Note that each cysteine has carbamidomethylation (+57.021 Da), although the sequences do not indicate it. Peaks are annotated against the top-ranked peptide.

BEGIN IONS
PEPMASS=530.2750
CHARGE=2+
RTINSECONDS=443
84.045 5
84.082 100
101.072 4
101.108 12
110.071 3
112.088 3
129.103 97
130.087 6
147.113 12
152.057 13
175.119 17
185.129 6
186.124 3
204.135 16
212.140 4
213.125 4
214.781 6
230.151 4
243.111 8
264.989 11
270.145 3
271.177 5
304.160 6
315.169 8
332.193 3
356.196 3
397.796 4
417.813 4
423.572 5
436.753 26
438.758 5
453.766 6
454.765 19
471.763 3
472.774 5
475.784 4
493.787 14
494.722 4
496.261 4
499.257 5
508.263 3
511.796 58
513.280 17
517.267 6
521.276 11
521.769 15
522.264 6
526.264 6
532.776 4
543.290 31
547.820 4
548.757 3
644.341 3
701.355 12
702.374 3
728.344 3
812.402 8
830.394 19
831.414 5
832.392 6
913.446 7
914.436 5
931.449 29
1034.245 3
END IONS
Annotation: 84.045 immonium E-H2O; 84.082 immonium K-NH3; 101.072 immonium Q; 101.108 a1; 129.103 y1-H2O; 130.087 y1-NH3; 147.113 y1; 186.124 y2-H2O; 204.135 y2; 212.140 b2-H2O; 213.125 b2-NH3; 230.151 b2; 315.169 y3-NH3; 332.193 y3; 499.257 b5-H2O; 517.267 b5; 521.276 prec-H2O²⁺; 521.769 prec-NH3²⁺; 526.264 y5-NH3; 543.290 y5; 644.341 y6; 701.355 y7; 728.344 b7; 812.402 y8-H2O; 830.394 y8; 913.446 b9; 914.436 y9-NH3; 931.449 y9
Best candidate: KTEGTPNQGK
Confidence: 99%
Mods: none
Formula: C43H74N14O17
Calculated mass: 1058.5356 Da
Error: -0.2 ppm
Observed mass: 1058.535 Da
Order not shown by the fragments: P6-N7

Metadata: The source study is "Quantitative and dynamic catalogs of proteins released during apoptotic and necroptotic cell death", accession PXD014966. Sample origin: Homo sapiens. Sample conditions: time: 3 h; method: label-free. Enzyme used for proteolysis: trypsin. Peptides were fragmented with HCD.